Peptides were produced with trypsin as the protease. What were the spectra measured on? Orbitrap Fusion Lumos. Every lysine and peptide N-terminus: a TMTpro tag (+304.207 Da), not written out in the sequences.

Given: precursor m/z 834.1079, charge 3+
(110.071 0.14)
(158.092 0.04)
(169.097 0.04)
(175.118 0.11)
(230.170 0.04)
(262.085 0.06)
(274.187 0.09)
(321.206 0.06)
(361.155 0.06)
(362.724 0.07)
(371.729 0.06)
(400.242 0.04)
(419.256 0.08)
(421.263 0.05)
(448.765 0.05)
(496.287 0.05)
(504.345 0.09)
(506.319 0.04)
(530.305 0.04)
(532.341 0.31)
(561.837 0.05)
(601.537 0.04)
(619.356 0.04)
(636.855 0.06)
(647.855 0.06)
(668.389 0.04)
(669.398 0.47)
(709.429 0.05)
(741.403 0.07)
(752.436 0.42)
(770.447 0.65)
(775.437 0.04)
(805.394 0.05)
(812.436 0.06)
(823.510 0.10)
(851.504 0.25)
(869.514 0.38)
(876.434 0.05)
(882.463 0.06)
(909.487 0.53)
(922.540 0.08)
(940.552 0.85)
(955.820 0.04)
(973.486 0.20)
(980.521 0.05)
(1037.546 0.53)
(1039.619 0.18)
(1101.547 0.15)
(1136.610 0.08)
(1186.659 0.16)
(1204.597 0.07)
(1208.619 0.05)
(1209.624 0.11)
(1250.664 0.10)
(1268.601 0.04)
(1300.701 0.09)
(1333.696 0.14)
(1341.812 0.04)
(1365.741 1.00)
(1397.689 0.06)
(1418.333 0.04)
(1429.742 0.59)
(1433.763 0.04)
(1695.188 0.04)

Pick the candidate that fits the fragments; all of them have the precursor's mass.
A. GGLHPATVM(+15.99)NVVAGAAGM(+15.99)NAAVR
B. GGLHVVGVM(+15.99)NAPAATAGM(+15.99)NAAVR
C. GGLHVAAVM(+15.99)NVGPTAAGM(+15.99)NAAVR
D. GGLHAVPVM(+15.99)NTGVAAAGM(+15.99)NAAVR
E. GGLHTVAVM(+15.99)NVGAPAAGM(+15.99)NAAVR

Candidate E. b and y ion matches: 8 for A, 7 for B, 8 for C, 9 for D and 16 for E.

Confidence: 0.99
Peaks accounted for:
imm. H: 110.071
y1-NH3: 158.092
internal-AP: 169.097
y1: 175.118
internal-M(+15.99)N: 262.085
y2: 274.187
internal-VM(+15.99)N: 361.155
b2: 419.256
a3: 504.345
y5: 530.305
b3: 532.341
b4: 669.398
y8-CH4SO: 741.403
b5-H2O: 752.436
b5: 770.447
y8: 805.394
y9-CH4SO: 812.436
b6-H2O: 851.504
b6: 869.514
y9: 876.434
y10-CH4SO: 909.487
b7-H2O: 922.540
b7: 940.552
y10: 973.486
y11-CH4SO: 980.521
y12-CH4SO: 1037.546
b8: 1039.619
y12: 1101.547
y13-CH4SO: 1136.610
b9: 1186.659
y14-CH4SO: 1250.664
b10: 1300.701
y15-CH4SO: 1397.689